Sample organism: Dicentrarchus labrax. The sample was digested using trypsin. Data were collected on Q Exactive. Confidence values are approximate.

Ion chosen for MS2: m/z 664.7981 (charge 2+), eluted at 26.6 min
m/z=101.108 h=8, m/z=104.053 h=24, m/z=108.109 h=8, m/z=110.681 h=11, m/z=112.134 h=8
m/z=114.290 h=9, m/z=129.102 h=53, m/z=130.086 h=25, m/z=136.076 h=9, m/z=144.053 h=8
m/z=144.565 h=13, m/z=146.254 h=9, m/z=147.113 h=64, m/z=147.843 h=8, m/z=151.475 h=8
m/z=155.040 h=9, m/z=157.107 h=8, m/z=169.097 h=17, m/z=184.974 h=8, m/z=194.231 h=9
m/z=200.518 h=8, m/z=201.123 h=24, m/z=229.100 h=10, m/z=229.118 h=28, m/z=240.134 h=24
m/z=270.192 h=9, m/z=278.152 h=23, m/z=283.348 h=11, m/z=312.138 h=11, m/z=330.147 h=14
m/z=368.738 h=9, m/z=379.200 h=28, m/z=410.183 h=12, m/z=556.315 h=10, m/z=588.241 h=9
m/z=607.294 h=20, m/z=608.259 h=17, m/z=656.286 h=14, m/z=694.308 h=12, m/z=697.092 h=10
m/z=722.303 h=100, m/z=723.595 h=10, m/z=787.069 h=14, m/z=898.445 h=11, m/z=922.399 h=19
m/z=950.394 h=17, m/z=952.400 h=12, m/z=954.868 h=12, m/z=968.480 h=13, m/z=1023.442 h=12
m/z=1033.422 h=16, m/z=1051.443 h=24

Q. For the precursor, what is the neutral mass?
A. By the relation M = (m/z − 1.00728) × 2, M is 1327.582 Da.

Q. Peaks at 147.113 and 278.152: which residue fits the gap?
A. They sit 131.039 apart, and that matches methionine (M) (residue mass 131.040).

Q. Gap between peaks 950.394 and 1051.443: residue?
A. For a gap of 101.049, the match is threonine (T), with residue mass 101.048.

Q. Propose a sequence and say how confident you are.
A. RQYC[+57.0215]NPMTMK
Match confidence: 99%

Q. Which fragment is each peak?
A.
101.11	Imm-K
104.05	Imm-M
129.10	y1-H2O
130.09	y1-NH3
136.08	Imm-Y
147.11	y1
229.10	internal PM
278.15	y2
312.14	internal PMT-H2O
330.15	internal PMT
379.20	y3
410.18	b6²⁺
607.29	y5
608.26	b4
656.29	p-NH3²⁺
694.31	a5
722.30	b5
922.40	a7
950.39	b7
1023.44	a8
1051.44	b8

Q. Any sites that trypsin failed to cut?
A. 1 (after R1).

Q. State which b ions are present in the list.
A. b4, b5, b6, b7 and b8.

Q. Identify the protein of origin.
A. Alanine--glyoxylate aminotransferase 2, mitochondrial (LOC127370292, A0A8C4HAX1), residues 74 to 83.

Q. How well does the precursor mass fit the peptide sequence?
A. Theoretical m/z = 664.7990, thus error = -1.4 ppm.